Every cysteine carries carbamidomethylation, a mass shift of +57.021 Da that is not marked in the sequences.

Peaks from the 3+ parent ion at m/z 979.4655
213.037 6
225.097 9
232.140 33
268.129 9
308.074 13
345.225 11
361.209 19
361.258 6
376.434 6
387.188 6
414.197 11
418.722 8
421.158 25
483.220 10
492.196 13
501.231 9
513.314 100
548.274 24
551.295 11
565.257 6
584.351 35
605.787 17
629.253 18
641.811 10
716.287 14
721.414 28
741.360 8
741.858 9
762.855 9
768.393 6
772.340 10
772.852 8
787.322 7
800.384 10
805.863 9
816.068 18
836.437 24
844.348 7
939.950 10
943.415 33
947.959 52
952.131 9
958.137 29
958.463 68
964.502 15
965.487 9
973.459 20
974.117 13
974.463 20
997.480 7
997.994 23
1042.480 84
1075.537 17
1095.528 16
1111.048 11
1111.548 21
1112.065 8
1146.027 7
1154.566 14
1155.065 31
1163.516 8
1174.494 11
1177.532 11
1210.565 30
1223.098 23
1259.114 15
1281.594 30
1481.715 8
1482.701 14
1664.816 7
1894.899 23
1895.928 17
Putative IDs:
#1 M[+15.9949]CLAHSAGVVPTSQSLADMQDHAPAIGR, confident, 99%
Theoretical neutral mass: 2935.3739 Da; Explained intensity: 80%; Backbone bonds with an ion: 20 of 27; From protein: Proteasome adapter and scaffold protein ECM29 (ECPAS, Q5VYK3); Species: Homo sapiens; Precursor neutral mass: 2935.375 Da
Annotated peaks: 225.097 int(HS); 232.140 y2; 308.074 b2; 345.225 y3; 361.209 y7++; 387.188 int(SLAD); 414.197 int(PTSQ); 418.722 y8++; 421.158 b3; 492.196 b4; 501.231 int(PTSQS); 513.314 y5; 548.274 y10++; 565.257 b5-CH4SO; 584.351 y6; 605.787 y11++; 629.253 b5; 716.287 b6; 721.414 y7; 741.360 y14++; 741.858 y14++ iso1; 762.855 b15-H2O++; 787.322 b7; 836.437 y8; 844.348 b8; 943.415 b9; 947.959 y18++; 958.137 precursor-CH4SO+++; 958.463 precursor-CH4SO+++ iso1; 964.502 y9; 973.459 precursor-H2O+++; 997.480 y19++; 1042.480 b10; 1075.537 y21++; 1095.528 y10; 1111.048 y22++; 1111.548 y22++ iso1; 1112.065 y22++ iso2; 1154.566 y23++; 1155.065 y23++ iso1; 1210.565 y11; 1223.098 y24++; 1281.594 y12; 1481.715 y14; 1482.701 y14 iso1; 1894.899 y18; 1895.928 y18 iso1

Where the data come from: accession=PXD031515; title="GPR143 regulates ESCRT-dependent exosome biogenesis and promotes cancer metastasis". The sample was sourced from Homo sapiens. These spectra were measured on Q Exactive.